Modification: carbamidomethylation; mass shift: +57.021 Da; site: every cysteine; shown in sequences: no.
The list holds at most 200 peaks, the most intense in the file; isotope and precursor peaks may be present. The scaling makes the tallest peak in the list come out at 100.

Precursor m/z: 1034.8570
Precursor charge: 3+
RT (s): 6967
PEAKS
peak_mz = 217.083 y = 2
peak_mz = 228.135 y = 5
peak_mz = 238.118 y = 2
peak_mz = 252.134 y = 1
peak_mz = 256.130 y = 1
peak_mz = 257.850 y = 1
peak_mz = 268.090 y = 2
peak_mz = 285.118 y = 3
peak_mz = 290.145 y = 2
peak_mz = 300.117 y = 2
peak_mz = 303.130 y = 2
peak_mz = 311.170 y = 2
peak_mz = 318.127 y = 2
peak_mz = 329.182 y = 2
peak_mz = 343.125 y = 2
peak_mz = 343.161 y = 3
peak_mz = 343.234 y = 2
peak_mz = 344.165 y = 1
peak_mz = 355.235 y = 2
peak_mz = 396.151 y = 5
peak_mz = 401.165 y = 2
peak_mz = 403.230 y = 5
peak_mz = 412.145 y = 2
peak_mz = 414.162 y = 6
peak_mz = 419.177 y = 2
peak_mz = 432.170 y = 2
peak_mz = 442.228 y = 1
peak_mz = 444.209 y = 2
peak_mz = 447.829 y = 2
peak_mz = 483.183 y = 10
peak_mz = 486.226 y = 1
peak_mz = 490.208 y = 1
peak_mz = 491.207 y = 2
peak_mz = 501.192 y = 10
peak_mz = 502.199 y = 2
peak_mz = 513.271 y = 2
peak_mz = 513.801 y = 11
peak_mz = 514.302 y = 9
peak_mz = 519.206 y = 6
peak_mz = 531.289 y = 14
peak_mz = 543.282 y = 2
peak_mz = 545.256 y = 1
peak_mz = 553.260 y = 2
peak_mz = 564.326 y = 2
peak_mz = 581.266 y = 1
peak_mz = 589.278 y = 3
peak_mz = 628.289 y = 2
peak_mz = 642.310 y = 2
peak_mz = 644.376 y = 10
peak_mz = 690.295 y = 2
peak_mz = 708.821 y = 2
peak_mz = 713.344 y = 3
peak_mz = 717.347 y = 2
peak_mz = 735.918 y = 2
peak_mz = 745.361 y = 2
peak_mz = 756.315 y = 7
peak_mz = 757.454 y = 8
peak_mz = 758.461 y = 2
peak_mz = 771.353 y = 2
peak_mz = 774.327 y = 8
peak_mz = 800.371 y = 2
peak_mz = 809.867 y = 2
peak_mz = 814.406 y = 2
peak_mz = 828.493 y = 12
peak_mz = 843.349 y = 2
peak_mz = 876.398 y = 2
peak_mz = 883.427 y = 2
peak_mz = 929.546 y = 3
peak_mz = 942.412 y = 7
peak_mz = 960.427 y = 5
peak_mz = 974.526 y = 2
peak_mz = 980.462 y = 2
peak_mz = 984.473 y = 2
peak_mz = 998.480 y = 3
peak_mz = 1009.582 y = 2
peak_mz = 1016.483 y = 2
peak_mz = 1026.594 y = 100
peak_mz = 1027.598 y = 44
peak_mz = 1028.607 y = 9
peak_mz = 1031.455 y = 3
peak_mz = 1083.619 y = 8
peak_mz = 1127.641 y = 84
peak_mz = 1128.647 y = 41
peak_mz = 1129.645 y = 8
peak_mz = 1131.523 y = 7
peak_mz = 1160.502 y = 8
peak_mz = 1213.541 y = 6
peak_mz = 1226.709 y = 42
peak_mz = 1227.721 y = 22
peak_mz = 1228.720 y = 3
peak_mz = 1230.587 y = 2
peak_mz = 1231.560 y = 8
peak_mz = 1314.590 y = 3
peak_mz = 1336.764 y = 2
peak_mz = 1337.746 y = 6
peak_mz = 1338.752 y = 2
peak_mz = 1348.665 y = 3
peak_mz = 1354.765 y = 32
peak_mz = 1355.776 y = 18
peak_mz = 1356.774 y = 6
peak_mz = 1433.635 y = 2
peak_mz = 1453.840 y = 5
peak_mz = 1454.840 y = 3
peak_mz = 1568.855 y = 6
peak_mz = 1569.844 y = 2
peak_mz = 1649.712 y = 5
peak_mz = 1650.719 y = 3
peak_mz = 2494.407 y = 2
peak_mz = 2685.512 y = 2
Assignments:
217.08,SE internal
228.14,VQ internal
238.12,PSA-H2O internal
256.13,PSA internal
285.12,b4-H2O
290.15,y2
300.12,TTD-H2O internal
303.13,b4
311.17,QVT-H2O internal
318.13,TTD internal
329.18,QVT internal
343.16,DVQ internal
344.17,DVQ internal isotope
355.24,LLQ internal
401.17,SESP internal
403.23,y3
414.16,b5-H2O
419.18,TTTD internal
432.17,b5
442.23,DVQV internal
444.21,TDVQ internal
491.21,a6
501.19,b6-H2O
502.20,b6-H2O isotope
513.27,y4-H2O
513.80,y9++
514.30,y9++ isotope
519.21,b6
531.29,y4
564.33,y10++
644.38,y5
756.32,b9-H2O
757.45,y6
758.46,y6 isotope
774.33,b9
828.49,y7
843.35,b10-H2O
929.55,y8
942.41,b11-H2O
960.43,b11
1009.58,y9-NH3
1026.59,y9
1027.60,y9 isotope
1028.61,y9 2nd isotope
1031.46,b12
1127.64,y10
1128.65,y10 isotope
1129.65,y10 2nd isotope
1160.50,b13
1213.54,b14-H2O
1226.71,y11
1227.72,y11 isotope
1228.72,y11 2nd isotope
1231.56,b14
1314.59,b15-H2O
1336.76,y12-H2O
1337.75,y12-NH3
1338.75,y12-NH3 isotope
1354.77,y12
1355.78,y12 isotope
1356.77,y12 2nd isotope
1433.64,b16
1453.84,y13
1454.84,y13 isotope
1568.86,y14
1649.71,b18
1650.72,b18 isotope
Interpretation: GSASESPSASVAEATTTDVQVTPTALLQLDR
Match confidence: near certain, 99%
Alternatives: none in contention
Mods: none; Theoretical neutral mass: 3101.5364 Da; Bonds covered: 22 of 30; Source protein: Ribosomal L1 domain-containing protein 1 (Rsl1d1, Q8BVY0); Residues: 3-33; Protein's organism: Mus musculus; Measured neutral mass: 3101.549 Da; Order taken from the database: G1-S4, P7-A9, S10-V11, D30-R31

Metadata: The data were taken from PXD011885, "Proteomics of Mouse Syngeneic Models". Sampled organism(s): Mus musculus. Ten commonly used mouse syngeneic tumor models were characterised by proteomics, alongside genomics and transcriptomics, to compare them with human tumors for immuno-oncology model selection. Cells grown in vitro and tumors grown in immunocompetent strain-matched mice were split into membrane-enriched and soluble fractions. These runs are membrane fractions, one per model. Sample details: strain: 4T1; tumor type: breast cancer; extract: membrane-enriched fraction. The peptides come from proteins digested with trypsin. Fragmentation by HCD; spectra measured on Q Exactive.